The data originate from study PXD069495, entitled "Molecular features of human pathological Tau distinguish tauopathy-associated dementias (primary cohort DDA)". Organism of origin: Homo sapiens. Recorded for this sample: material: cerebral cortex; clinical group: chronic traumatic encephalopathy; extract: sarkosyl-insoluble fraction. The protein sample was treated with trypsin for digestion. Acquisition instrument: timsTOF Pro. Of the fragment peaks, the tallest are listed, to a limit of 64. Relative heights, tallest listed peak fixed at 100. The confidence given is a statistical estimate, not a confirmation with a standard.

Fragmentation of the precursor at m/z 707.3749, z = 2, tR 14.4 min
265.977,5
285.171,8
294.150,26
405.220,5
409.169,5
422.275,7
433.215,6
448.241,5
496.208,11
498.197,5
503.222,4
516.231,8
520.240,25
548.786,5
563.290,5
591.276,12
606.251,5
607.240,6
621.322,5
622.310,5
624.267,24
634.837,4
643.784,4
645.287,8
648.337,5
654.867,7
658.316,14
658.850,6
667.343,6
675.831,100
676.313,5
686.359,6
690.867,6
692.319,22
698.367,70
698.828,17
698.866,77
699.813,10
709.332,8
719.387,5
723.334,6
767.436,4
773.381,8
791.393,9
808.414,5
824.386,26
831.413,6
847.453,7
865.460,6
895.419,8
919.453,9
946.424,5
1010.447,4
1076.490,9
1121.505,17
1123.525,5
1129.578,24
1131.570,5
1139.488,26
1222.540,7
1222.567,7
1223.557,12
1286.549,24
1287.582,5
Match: QRPGQQVATC(+71.04)VR
Chance of being right: 90%
PTMs: propionamide on C10; Theoretical neutral mass: 1412.7307 Da; Precursor error: +3.2 ppm; Share of listed intensity explained: 26%; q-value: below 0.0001; Organism: Homo sapiens; Residues the ladder does not order: Q1-R2, P3-Q5, V7-A8, C10-R12
Explained peaks: 285.171 -> b(2), 448.241 -> y(3), 634.837 -> y(11)-17^2+, 698.367 -> parent-18^2+, 698.866 -> parent-17^2+, 719.387 -> y(6), 847.453 -> y(7), 865.460 -> b(8), 1123.525 -> b(10)-17, 1129.578 -> y(10)
Probably mixed in: KFEDATVQSDM(+15.99)K/2 at m/z 707.83, with 294.150 -> y(2), 496.208 -> y(4), 520.240 -> b(4), 591.276 -> b(5), 624.267 -> y(5), 723.334 -> y(6), 791.393 -> b(7), 824.386 -> y(7), 895.419 -> y(8), 919.453 -> b(8), 1010.447 -> y(9), 1139.488 -> y(10)